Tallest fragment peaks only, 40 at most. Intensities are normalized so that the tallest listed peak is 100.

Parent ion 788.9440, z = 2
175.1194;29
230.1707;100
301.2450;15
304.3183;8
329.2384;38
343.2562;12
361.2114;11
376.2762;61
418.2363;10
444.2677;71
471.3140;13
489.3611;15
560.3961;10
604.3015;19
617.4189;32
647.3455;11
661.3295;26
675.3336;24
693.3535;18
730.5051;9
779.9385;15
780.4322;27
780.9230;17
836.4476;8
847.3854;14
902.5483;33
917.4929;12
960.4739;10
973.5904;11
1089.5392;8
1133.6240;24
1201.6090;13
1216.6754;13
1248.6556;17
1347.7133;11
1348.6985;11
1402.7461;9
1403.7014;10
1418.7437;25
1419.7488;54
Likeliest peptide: [+229.1629]-VDC[+57.0215]AN[+0.9840]GIGALK[+229.1629] [90%]
Modifications: a TMT 6/10/11-plex tag on the N-terminus, carbamidomethylation on C3, deamidation on N5 and a TMT 6/10/11-plex tag on K11
Elemental formula: C62[13C]8H119N15[15N]2O21S
Monoisotopic mass: 1575.8696 Da
Matched intensity: 64%
Bonds covered: 9 of 10
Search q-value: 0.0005
Protein: Phosphoacetylglucosamine mutase (Pgm3, A6I1U8)
Location: 210-220
Organism: Rattus norvegicus
Order not shown by the fragments: N5-G6
Fragment matches: 230.1707 [whole tag]; 301.2450 [a_1]; 329.2384 [b_1]; 376.2762 [y_1]; 444.2677 [b_2]; 489.3611 [y_2]; 560.3961 [y_3]; 604.3015 [b_3]; 617.4189 [y_4]; 675.3336 [b_4]; 730.5051 [y_5]; 779.9385 [precursor-H2O++]; 780.4322 [precursor-NH3++]; 847.3854 [b_6]; 902.5483 [y_7]; 960.4739 [b_7]; 973.5904 [y_8]; 1133.6240 [y_9]; 1201.6090 [b_10]; 1248.6556 [y_10]

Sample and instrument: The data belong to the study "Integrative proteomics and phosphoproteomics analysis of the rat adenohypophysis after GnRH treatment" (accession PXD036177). Sample: Rattus norvegicus. Digestion enzyme: trypsin. Fragmentation by HCD; spectra measured on Q Exactive HF.